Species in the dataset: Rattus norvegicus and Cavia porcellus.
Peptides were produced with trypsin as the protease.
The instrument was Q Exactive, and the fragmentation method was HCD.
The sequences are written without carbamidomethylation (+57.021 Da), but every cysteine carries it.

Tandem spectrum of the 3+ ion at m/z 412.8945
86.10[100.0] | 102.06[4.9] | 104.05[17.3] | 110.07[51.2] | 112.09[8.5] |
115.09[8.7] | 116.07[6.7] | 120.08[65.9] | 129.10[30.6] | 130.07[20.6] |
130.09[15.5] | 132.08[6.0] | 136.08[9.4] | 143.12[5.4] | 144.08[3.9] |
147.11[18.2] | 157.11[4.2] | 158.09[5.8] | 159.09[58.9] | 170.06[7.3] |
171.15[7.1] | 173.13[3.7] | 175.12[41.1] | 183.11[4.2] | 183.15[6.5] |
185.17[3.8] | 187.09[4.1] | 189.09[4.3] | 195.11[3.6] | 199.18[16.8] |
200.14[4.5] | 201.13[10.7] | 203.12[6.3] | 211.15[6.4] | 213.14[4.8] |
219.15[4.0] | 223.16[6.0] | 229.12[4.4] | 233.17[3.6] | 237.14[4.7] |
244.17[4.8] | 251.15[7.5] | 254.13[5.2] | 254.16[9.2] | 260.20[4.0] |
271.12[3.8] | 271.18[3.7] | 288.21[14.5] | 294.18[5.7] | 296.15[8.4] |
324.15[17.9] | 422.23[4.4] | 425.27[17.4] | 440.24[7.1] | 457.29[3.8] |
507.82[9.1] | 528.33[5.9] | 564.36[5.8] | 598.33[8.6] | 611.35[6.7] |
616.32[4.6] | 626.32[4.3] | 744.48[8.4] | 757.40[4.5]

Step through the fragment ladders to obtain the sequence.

Converting the precursor at m/z 412.8945 (3+) to neutral mass gives 1235.662 Da.

The y series is read from the C-terminus and starts from water plus a proton (19.018):
y1 175.12: +156.10 = R
y2 288.21: +113.09 = L/I
y3 425.27: +137.06 = H
y4 611.35: +186.08 = W
Subtracting the last y ion from MH+: 625.32 = a gap that this step does not resolve

From the N-terminus, the b series, with one proton (1.007) as its origin:
b2 254.16: +253.15 = a gap (could be P + R, in either order)
b3 440.24: +186.08 = W
b4 626.32: +186.08 = W

These singly charged ions give only part of the sequence: [253.15]WWWHLR. Read L as L or I.

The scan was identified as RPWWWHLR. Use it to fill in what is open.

253.15 Da is RP, whose residues add up to 253.154.
Whole peptide: calculated 1235.646 Da, measured 1235.662.

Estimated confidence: 0.99
Peak identities:
- y1, 175.12
- y2, 288.21
- y3, 425.27
- y3²⁺, 213.14
- y4, 611.35
- b2, 254.16
- b3, 440.24
- b4, 626.32
- y1-H2O, 157.11
- y1-NH3, 158.09
- y2-NH3, 271.18
- b2-NH3, 237.14
- b3-H2O, 422.23
- a4, 598.33
- int(HL-CO), 223.16
- int(HL), 251.15
- int(WH-CO), 296.15
- int(WH), 324.15
- immonium L/I, 86.10
- immonium H, 110.07
- immonium R-NH3, 112.09
- immonium W, 159.09